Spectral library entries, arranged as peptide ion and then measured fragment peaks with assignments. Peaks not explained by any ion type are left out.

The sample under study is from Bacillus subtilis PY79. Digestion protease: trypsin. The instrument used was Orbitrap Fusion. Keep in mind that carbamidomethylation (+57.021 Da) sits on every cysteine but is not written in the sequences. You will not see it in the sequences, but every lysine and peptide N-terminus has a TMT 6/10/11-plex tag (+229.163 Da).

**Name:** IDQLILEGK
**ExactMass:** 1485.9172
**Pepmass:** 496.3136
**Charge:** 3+
#M/Z, RelativeIntensity, Ion
102.06, 2, Imm-E
215.14, 5, internal LE-CO
230.17, 19, tag ion
243.13, 2, internal LE
315.26, 3, a1
343.26, 7, b1
376.28, 16, y1
433.30, 58, y2
458.28, 36, b2
544.33, 8, y3-H2O
558.35, 15, a3
562.34, 44, y3
586.34, 100, b3
671.43, 25, a4
675.43, 40, y4
699.43, 79, b4
784.52, 4, a5
788.51, 3, y5
812.51, 19, b5
925.59, 1, b6
Probability: 0.99

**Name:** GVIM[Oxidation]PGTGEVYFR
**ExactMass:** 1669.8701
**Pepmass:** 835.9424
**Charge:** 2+
#M/Z, RelativeIntensity, Ion
120.08, 11, Imm-F
136.08, 21, Imm-Y
158.09, 6, y1-NH3
175.12, 28, y1
230.17, 71, tag ion
238.12, 4, internal PGT-H2O
256.13, 4, internal PGT
259.20, 10, a1
286.14, 4, internal GEV
287.19, 45, b1
305.16, 13, y2-NH3
322.19, 6, y2
358.27, 89, a2
386.26, 91, b2
442.19, 17, internal PGTGE
468.23, 14, y3-NH3
471.35, 68, a3
485.25, 6, y3
499.35, 64, b3
541.26, 12, internal PGTGEV
567.29, 5, y4-NH3
582.38, 41, b4-CH4SO
584.32, 33, y4
646.38, 17, b4
736.46, 9, b6-CH4SO
770.38, 21, y6
803.94, 100, prec-CH4SO++
871.43, 4, y7
894.52, 9, b8-CH4SO
928.45, 9, y8
1007.50, 6, y9-H2O
1008.48, 12, y9-NH3
1023.57, 20, b9-CH4SO
1025.51, 90, y9
1108.54, 69, y10-CH4SO
1122.63, 10, b10-CH4SO
1221.63, 45, y11-CH4SO
1320.70, 10, y12-CH4SO
Probability: 0.99

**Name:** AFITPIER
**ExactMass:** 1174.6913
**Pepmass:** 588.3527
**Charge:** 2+
#M/Z, RelativeIntensity, Ion
112.09, 2, Imm-R-NH3
120.08, 3, Imm-F
158.09, 3, y1-NH3
175.12, 32, y1
230.17, 38, tag ion
273.21, 11, a1
287.14, 6, y2-NH3
301.21, 17, b1
304.16, 3, y2
312.19, 2, internal ITP
340.19, 5, internal PIE
400.22, 1, y3-NH3
420.28, 6, a2
441.24, 2, internal TPIE
448.28, 26, b2
497.27, 14, y4-NH3
514.30, 12, y4
533.37, 5, a3
561.36, 25, b3
579.35, 2, prec-H2O++
598.32, 3, y5-NH3
615.35, 6, y5
634.41, 3, a4
644.40, 16, b4-H2O
662.41, 43, b4
728.43, 8, y6
741.45, 1, b5-H2O
844.55, 3, a6
872.55, 6, b6
875.50, 18, y7
1175.70, 100, prec
Probability: 0.99